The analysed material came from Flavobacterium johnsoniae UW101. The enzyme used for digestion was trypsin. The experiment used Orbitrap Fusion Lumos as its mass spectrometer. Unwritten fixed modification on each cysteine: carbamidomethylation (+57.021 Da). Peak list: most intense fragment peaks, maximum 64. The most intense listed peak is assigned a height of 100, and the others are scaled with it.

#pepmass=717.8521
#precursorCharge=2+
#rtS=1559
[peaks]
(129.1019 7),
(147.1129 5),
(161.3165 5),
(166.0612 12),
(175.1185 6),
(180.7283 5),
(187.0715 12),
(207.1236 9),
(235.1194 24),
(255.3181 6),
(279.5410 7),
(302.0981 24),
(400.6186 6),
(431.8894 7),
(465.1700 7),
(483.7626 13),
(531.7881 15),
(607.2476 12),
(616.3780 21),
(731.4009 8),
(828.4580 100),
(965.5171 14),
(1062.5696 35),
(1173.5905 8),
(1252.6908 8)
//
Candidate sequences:
1) GEDAPHPDLSQIR (prob. 99%)
Mods: none
Calculated monoisotopic mass: 1433.6899 Da
Mass error: -0.2 ppm
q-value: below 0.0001
Precursor neutral mass: 1433.690 Da
Residues the ladder does not order: G1-E2, L9-I12
Assigned peaks: 175.1185 [y(1)]; 187.0715 [b(2)]; 207.1236 [int PH-CO]; 235.1194 [int PH]; 302.0981 [b(3)]; 531.7881 [y(9)++]; 607.2476 [b(6)]; 616.3780 [y(5)]; 731.4009 [y(6)]; 828.4580 [y(7)]; 965.5171 [y(8)]; 1062.5696 [y(9)]